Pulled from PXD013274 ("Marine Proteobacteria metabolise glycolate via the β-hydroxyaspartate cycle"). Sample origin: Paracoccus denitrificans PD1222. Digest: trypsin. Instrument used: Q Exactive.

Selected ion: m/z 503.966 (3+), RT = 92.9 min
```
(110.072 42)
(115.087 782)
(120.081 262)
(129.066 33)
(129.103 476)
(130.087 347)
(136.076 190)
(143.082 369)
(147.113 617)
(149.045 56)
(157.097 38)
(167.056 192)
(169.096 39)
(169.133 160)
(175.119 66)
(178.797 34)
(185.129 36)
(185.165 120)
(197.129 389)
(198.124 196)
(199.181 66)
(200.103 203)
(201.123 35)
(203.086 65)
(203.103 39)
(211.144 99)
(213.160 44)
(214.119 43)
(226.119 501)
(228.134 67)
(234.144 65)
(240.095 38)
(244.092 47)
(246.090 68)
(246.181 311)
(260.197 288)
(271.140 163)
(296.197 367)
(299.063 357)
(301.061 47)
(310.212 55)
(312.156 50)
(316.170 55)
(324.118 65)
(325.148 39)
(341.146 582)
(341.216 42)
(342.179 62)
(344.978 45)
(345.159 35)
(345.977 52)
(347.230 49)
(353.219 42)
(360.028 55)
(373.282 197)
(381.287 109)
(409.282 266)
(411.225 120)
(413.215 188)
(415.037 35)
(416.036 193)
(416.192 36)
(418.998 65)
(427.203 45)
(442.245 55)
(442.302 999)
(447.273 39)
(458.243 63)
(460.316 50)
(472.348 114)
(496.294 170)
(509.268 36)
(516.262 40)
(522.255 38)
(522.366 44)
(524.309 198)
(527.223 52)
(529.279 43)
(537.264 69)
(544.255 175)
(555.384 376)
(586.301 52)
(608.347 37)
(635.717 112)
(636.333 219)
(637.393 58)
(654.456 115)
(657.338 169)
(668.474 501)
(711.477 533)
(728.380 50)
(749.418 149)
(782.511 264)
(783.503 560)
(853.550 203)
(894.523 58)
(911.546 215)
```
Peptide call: AAAQAMLAAGVLPVVK
Estimated confidence: 99%
Other possibilities: -
Mods: none
Chemical formula: C68H120N18O18S
Backbone bonds with an ion: 13 of 15
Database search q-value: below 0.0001
From protein: beta-N-acetylhexosaminidase (Pden_1868, A1B371)
Protein's organism: Paracoccus denitrificans
Fragment matches: 115.09 [a2+], 129.10 [y1-H2O+], 130.09 [y1-NH3+], 143.08 [b2+], 147.11 [y1+], 200.10 [int. AAG], 214.12 [b3+], 228.13 [int. AGV], 246.18 [y2+], 271.14 [int. AAQ], 296.20 [int. PVV], 310.21 [int. VLP], 316.17 [int. AML], 325.15 [b4-NH3+], 341.22 [int. AGVL], 342.18 [b4+], 409.28 [int. VLPV], 413.22 [b5+], 442.30 [y4+], 516.26 [a6+], 527.22 [b6-NH3+], 544.26 [b6+], 555.38 [y5+], 654.46 [y6+], 657.34 [b7+], 711.48 [y7+], 728.38 [b8+], 782.51 [y8+], 853.55 [y9+]